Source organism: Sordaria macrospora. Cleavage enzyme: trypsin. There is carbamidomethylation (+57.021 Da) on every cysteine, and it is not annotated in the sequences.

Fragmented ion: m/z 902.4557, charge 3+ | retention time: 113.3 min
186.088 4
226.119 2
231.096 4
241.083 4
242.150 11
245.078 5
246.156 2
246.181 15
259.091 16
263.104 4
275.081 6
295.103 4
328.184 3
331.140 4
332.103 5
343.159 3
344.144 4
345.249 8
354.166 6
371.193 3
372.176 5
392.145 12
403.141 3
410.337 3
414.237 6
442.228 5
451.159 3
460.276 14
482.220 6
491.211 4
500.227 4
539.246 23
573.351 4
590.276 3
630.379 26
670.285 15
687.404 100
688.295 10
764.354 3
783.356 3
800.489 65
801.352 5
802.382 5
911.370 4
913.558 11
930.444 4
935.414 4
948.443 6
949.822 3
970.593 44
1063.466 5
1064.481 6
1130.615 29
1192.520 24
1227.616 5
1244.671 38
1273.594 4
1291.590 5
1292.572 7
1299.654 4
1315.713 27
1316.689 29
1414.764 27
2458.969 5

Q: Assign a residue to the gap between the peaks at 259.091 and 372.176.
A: The spacing of 113.085 matches leucine or isoleucine (L/I), whose residue mass is 113.084.

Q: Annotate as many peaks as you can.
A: y2+ +VK (246.181); y3+ +V (345.249); y4+ +D (460.276); y5+ +L (573.351); y6+ +G (630.379); y7+ +G (687.404); y8+ +L (800.489); y9+ +L (913.558); y10+ +G (970.593); y11+ +C (1130.615); y12+ +N (1244.671); y13+ +A (1315.713); y14+ +V (1414.764); b2+ +EE (259.091); b3+ +L (372.176); b4+ +Q (500.227); b6+ +GM (688.295); b8+ +IF (948.443); b9+ +D (1063.466); b10+ +E (1192.520); b11+ +V (1291.590); y12-NH3+ (1227.616); b2-H2O+ (241.083); b3-H2O+ (354.166); b4-H2O+ (482.220); b5-H2O+ (539.246); b6-H2O+ (670.285); b7-H2O+ (783.356); b8-H2O+ (930.444); b11-H2O+ (1273.594); a2+ (231.096); internal-QG (186.088); internal-LQ (242.150); internal-DE (245.078); internal-FD (263.104); internal-NC (275.081); internal-EVV (328.184); internal-CGL (331.140); internal-NCG (332.103); internal-GGLD (343.159); internal-DEV (344.144); internal-ELQ (371.193); internal-FDE (392.145); internal-ANCG (403.141); internal-FDEV (491.211)

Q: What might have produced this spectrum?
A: EELQGMIFDEVVANCGLLGGLDVVK - 99%